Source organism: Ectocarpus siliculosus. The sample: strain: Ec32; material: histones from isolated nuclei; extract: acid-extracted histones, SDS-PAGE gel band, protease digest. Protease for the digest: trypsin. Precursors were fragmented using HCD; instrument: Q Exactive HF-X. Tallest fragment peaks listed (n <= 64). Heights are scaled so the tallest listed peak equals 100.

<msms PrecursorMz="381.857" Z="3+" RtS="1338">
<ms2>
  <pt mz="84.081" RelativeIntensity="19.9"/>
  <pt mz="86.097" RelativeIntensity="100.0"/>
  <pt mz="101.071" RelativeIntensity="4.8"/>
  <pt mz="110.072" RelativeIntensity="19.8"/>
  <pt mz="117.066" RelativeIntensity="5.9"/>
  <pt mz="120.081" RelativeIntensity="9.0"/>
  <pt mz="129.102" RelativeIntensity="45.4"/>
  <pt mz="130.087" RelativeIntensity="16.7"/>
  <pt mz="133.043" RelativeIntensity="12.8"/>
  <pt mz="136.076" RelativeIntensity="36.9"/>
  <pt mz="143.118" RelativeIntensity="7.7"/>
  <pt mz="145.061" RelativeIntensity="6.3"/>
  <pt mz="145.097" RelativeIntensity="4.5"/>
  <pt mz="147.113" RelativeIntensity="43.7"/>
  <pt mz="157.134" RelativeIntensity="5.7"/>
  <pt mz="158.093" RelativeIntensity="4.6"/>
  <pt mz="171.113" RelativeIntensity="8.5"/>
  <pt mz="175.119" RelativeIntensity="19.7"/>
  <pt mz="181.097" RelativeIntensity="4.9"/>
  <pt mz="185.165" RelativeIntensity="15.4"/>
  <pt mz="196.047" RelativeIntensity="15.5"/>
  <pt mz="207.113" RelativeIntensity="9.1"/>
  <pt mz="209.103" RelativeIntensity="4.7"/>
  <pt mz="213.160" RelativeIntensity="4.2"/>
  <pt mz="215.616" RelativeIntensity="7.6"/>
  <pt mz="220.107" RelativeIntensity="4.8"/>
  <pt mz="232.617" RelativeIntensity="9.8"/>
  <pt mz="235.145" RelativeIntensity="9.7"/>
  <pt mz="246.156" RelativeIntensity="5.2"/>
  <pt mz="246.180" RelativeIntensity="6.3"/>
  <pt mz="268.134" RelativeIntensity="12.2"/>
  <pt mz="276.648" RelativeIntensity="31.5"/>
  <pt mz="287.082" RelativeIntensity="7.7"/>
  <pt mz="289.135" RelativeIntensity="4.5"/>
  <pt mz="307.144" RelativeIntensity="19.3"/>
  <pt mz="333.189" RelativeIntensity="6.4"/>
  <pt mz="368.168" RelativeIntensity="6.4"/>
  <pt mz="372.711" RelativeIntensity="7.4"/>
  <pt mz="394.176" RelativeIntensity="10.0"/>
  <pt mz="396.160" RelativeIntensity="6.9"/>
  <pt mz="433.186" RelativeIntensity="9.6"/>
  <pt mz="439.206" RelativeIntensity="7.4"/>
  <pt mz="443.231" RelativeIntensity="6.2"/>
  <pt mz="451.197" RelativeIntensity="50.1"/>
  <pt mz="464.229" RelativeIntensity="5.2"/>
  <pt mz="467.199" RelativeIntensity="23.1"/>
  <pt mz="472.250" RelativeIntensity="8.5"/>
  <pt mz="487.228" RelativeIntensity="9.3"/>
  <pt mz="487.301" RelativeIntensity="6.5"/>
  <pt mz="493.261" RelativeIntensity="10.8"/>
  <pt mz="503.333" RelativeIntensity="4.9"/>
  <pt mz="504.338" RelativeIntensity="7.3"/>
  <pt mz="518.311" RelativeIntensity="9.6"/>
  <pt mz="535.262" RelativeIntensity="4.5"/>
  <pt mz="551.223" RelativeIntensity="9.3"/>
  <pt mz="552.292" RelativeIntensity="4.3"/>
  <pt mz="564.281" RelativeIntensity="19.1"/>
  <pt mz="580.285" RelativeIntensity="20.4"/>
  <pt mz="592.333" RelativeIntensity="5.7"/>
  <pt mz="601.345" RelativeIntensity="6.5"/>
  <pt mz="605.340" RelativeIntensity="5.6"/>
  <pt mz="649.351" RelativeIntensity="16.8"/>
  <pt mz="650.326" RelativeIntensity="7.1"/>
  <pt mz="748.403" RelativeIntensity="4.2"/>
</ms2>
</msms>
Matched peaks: 147.113 y1, 307.144 y2, 394.176 y3, 451.197 y4, 564.281 y5, 748.403 y7, 443.231 y8++, 145.061 b2, 396.160 b4, 467.199 b5, 580.285 b6, 129.102 y1-H2O, 130.087 y1-NH3, 289.135 y2-H2O, 433.186 y4-H2O, 117.066 a2, 368.168 a4, 439.206 a5, 552.292 a6, 143.118 LG-CO internal, 171.113 LG internal, 209.103 HA internal, 84.081 imm K-NH3, 86.097 imm L/I, 110.072 imm H, 133.043 imm C(cam)
Best match: SGNHALLGSC(cam)K (confidence 0.99)
Mods: carbamidomethylation on C10; Molecular formula: C46H78N16O16S; Calculated mass: 1142.5502 Da; Share of listed intensity explained: 57%; Measured neutral mass: 1142.549 Da; Order taken from the database: S1-G2